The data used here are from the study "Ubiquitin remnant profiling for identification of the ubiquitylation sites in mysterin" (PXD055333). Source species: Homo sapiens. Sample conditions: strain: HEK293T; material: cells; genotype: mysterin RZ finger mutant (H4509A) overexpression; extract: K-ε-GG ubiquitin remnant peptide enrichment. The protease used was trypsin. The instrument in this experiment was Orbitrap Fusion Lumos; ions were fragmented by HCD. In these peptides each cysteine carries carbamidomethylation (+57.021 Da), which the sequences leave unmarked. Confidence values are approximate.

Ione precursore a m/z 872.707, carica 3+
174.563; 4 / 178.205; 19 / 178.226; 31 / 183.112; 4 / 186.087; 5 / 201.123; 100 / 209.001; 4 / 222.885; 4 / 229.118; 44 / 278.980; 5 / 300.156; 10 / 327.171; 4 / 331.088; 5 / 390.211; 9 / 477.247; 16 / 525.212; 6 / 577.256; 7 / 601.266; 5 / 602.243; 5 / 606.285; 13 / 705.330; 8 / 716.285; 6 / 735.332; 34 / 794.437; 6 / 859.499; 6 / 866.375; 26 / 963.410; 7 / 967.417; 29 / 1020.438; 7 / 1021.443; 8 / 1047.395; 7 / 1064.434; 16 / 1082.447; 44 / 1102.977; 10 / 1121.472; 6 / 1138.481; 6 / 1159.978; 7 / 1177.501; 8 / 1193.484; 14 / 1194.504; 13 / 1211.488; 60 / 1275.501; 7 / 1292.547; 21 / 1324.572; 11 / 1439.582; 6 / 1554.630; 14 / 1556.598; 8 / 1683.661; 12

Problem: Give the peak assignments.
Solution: {"y3 +GWK": 390.21, "y4 +S": 477.25, "y5 +E": 606.29, "y6 +E": 735.33, "y7 +M": 866.38, "y8 +T": 967.42, "y9 +D": 1082.45, "y10 +E": 1211.49, "y11 +I": 1324.57, "y12 +D": 1439.58, "y13 +D": 1554.63, "y14 +E": 1683.66, "y15^2 +K[GG]": 963.41, "y16^2 +N": 1020.44, "y19^2 +ANY": 1194.50, "b2 +DI": 229.12, "b3 +A": 300.16, "b5 +NY": 577.26, "b9": 1177.50, "b10 +D": 1292.55, "y9-H2O": 1064.43, "y10-H2O": 1193.48, "b10-NH3": 1275.50, "a2": 201.12, "int AN": 186.09, "int K[GG]EDD": 602.24}

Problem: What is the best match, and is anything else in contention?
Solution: DIANYNK[GG]EDDIEDTMEESGWK
Probability correct: 99%

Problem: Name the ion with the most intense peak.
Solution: What appears at m/z 201.123 is a2, namely the first 2 residues (DI), charge 1+, minus CO.

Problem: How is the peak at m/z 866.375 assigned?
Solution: Ion: y7. m/z: 866.375. Corresponds to the last 7 residues (MEESGWK), charge 1+.